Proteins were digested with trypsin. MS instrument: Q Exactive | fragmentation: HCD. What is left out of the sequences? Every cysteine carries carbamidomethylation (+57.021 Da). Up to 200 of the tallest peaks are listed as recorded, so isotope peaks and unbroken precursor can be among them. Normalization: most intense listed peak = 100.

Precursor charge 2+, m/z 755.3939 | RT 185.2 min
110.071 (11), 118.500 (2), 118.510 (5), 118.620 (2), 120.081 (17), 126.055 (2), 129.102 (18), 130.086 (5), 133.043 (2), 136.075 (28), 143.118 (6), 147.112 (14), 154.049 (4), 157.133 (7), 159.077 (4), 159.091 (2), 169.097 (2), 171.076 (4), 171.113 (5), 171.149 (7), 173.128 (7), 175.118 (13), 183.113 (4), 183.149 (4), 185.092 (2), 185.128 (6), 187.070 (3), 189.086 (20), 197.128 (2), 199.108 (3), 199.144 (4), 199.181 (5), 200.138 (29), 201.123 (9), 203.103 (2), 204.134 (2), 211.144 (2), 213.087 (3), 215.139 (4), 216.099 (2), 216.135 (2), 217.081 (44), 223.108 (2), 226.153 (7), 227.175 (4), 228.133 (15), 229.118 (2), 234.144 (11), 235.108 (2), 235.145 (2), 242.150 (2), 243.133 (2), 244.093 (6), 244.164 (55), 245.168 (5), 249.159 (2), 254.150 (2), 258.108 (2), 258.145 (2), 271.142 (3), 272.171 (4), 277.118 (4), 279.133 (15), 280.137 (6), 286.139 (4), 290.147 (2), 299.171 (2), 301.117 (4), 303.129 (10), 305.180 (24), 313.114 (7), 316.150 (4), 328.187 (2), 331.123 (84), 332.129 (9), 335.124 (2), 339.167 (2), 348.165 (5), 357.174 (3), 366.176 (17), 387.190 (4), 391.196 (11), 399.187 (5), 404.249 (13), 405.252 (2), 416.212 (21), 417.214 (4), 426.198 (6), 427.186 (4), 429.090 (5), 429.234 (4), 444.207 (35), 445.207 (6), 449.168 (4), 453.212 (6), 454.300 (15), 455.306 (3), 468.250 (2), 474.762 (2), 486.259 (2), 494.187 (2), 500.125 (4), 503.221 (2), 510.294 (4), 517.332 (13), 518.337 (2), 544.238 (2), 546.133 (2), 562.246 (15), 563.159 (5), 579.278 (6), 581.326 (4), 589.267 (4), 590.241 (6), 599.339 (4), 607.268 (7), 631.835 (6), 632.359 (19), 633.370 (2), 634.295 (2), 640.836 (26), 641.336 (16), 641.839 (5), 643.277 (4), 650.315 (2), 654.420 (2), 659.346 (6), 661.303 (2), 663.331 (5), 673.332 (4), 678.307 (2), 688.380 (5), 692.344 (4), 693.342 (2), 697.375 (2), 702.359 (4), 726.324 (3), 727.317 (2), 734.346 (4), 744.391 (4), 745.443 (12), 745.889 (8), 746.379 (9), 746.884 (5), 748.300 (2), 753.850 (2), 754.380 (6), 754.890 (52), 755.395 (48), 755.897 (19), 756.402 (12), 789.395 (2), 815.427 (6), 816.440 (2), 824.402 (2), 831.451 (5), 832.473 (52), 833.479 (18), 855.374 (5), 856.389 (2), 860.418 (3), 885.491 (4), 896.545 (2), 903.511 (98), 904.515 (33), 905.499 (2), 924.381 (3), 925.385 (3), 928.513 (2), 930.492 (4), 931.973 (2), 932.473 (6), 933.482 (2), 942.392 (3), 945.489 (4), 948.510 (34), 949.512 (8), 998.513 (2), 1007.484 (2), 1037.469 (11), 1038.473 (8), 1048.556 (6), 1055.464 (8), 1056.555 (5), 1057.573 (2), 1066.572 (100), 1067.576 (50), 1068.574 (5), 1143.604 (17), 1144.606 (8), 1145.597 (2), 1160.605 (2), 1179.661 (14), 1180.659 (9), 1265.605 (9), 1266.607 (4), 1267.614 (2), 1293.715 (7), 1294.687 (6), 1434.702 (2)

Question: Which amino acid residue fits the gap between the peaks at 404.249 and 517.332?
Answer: The spacing of 113.083 matches leucine or isoleucine (L/I), whose residue mass is 113.084.

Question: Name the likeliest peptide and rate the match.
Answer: SENLYASIDLVASK (confident, 99%)

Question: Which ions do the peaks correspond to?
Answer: y1-18 at 129.102; y1-17 at 130.086; immonium Y at 136.075; int(VA-28) at 143.118; y1 at 147.112; int(AS) at 159.077; int(VA) at 171.113; int(SI-28) at 173.128; int(SI-18) at 183.113; a2 at 189.086; int(NL-28) at 200.138; int(SI) at 201.123; int(EN-28) at 216.099; y2-18 at 216.135; b2 at 217.081; int(NL) at 228.133; int(ID) at 229.118; y2 at 234.144; int(YA) at 235.108; y2 13C at 235.145; int(EN) at 244.093; int(VAS) at 258.145; a3 at 303.129; y3 at 305.180; b3-18 at 313.114; int(SID) at 316.150; int(DLV) at 328.187; b3 at 331.123; b3 13C at 332.129; int(ENL-18) at 339.167; int(ENL) at 357.174; int(NLY) at 391.196; y4 at 404.249; y4 13C at 405.252; a4 at 416.212; a4 13C at 417.214; b4-18 at 426.198; int(SIDL) at 429.234; b4 at 444.207; b4 13C at 445.207; y5 at 517.332; y5 13C at 518.337; a5 at 579.278; y11-18(2+) at 581.326; b5-17 at 590.241; b5 at 607.268; y6 at 632.359; a6 at 650.315; b6 at 678.307; y7 at 745.443; parent-18(2+) at 746.379; parent-18(2+) 13C at 746.884; parent(2+) at 755.395; parent(2+) 13C at 755.897; parent(2+) 13C2 at 756.402; y8 at 832.473; y8 13C at 833.479; b8-18 at 860.418; y9 at 903.511; y9 13C at 904.515; y10-18 at 1048.556; y10 at 1066.572; y10 13C at 1067.576; y10 13C2 at 1068.574; y11 at 1179.661; y11 13C at 1180.659

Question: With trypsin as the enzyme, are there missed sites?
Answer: None.